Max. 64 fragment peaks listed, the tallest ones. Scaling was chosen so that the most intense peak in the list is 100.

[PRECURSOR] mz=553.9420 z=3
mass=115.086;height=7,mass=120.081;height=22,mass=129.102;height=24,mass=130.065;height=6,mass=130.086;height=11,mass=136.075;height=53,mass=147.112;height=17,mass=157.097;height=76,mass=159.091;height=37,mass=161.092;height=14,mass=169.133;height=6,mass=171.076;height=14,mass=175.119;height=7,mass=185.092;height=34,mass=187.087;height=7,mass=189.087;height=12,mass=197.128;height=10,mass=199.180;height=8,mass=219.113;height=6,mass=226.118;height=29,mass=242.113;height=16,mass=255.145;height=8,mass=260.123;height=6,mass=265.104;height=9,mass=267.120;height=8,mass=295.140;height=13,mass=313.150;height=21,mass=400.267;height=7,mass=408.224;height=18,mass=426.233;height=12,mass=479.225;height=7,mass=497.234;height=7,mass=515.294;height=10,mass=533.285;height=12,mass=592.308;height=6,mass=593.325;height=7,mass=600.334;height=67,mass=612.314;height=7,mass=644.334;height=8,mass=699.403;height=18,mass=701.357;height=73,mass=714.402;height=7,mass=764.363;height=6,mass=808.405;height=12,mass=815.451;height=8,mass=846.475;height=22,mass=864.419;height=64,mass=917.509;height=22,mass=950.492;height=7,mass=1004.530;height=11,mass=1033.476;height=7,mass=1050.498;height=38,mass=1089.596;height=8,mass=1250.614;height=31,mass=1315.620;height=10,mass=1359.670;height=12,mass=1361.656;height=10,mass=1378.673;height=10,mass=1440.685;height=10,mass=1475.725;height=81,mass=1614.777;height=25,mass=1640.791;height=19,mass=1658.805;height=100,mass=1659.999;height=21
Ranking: {"[Delta:H(2)C(2)]-SAPQSIWYGEDRPK": "80%"}
Observed mass: 1658.804 Da
Interpreted peaks: {"y1": 147.112, "y3": 400.267, "y4": 515.294, "y5": 644.334, "y6": 701.357, "y7": 864.419, "y8": 1050.498, "y10": 1250.614, "y11": 1378.673, "y12": 1475.725, "b2": 185.092, "b5": 497.234, "y1-H2O": 129.102, "y1-NH3": 130.086, "y8-NH3": 1033.476, "y11-NH3": 1361.656, "b5-H2O": 479.225, "b6-H2O": 592.308, "a2": 157.097, "internal PQ": 226.118, "internal PQS-H2O": 295.140, "internal PQS": 313.150, "internal PQSI": 426.233, "internal PQSIW": 612.314, "Imm-Y": 136.075, "Imm-W": 159.091}

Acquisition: The biological material was derived from Nicotiana benthamiana. Proteins were cut into peptides with trypsin. Note that fragments of known charge are reported as if singly charged.